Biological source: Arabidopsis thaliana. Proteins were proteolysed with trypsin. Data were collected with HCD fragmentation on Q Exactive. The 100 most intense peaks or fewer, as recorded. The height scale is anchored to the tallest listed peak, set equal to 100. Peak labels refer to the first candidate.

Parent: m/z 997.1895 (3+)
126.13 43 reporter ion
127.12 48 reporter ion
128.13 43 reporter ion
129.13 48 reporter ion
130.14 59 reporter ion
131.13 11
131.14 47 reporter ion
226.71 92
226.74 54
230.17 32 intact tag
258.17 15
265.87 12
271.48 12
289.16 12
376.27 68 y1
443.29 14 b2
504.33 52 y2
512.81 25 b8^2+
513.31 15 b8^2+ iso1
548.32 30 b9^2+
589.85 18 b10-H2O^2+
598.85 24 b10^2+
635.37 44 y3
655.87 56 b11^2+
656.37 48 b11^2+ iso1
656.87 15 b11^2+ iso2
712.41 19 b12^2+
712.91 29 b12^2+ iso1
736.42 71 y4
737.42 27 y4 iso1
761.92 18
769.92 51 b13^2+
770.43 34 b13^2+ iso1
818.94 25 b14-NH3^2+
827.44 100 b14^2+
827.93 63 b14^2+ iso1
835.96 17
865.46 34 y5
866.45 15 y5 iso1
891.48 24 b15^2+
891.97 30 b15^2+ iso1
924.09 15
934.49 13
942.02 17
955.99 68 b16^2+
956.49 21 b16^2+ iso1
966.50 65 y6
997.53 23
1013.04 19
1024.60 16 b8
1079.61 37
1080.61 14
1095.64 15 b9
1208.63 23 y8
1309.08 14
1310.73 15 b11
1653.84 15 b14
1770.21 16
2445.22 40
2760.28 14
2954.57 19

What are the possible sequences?
(tmt)-GRPAQTLAATNLDDQELTETMQK(tmt), probability 0.99

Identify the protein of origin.
5'-nucleotidase domain-containing protein 4 (AN1_LOCUS25143, A0A654G9M2), residues 532 to 554; number of other genes with the same peptide: 4.

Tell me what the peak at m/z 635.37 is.
The signal at m/z 635.37 is annotated y3: the last 3 residues (MQK), charge 1+.

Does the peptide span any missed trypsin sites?
There are none.

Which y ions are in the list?
y1, y2, y3, y4, y5, y6 and y8.